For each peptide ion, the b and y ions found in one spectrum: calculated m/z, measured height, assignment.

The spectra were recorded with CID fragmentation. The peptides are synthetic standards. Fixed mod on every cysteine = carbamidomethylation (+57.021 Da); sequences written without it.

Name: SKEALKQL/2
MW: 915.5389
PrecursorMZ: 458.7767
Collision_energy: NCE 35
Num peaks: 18
132.102 2 y1
216.134 38 b2
260.160 38 y2
265.153 4 b5^2
286.692 1 y5^2
329.200 8 b6^2
345.177 100 b3
351.213 2 y6^2
388.255 32 y3
393.229 54 b7^2
415.261 95 y7^2
416.214 21 b4
501.340 23 y4
529.298 43 b5
572.377 37 y5
657.393 46 b6
701.419 81 y6
785.452 11 b7

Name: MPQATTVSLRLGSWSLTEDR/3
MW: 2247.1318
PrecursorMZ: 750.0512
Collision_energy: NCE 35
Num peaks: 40
229.101 1 b2
290.146 5 y2
357.159 8 b3
419.188 1 y3
428.196 8 b4
453.719 3 y7^2
520.236 8 y4
525.746 1 y9^2
529.244 5 b5
543.292 4 b10^2
582.288 1 y10^2
599.834 7 b11^2
628.345 5 b12^2
630.292 5 b6
633.320 7 y5
660.339 14 y11^2
671.861 3 b13^2
716.881 18 y12^2
720.352 12 y6
729.360 10 b7
760.397 37 y13^2
808.417 3 b15^2
809.931 32 y14^2
816.392 3 b8
860.455 44 y15^2
864.959 1 b16^2
906.432 8 y7
910.979 100 y16^2
915.483 1 b17^2
929.476 4 b9
946.497 97 y17^2
980.004 1 b18^2
993.464 7 y8
1010.527 77 y18^2
1037.517 8 b19^2
1050.485 10 y9
1059.053 63 y19^2
1085.577 1 b10
1163.569 3 y10
1255.683 3 b12

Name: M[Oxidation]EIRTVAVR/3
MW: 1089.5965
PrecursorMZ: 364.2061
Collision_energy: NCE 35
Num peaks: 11
274.187 15 y2
345.224 93 y3
351.224 41 y6^2
373.697 26 b6^2
390.169 7 b3
407.767 100 y7^2
444.293 7 y4
472.288 37 y8^2
545.341 4 y5
546.270 7 b4
647.318 7 b5

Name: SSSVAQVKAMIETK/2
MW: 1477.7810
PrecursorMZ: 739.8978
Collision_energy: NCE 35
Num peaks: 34
248.160 39 y2
262.103 6 b3
361.172 6 b4
377.203 15 y3
394.219 6 b8^2
410.733 6 y7^2
429.738 6 b9^2
432.209 15 b5
460.268 6 y8^2
490.287 21 y4
495.258 9 b10^2
524.297 18 y9^2
551.800 9 b11^2
560.267 58 b6
609.350 48 y11^2
616.321 12 b12^2
621.328 24 y5
652.866 64 y12^2
659.336 36 b7
666.845 33 b13^2
692.365 88 y6
696.382 39 y13^2
787.431 9 b8
820.460 100 y7
858.468 27 b9
919.528 79 y8
989.508 27 b10
1047.587 48 y9
1102.593 39 b11
1118.624 70 y10
1217.692 12 y11
1231.635 70 b12
1304.724 9 y12
1332.683 15 b13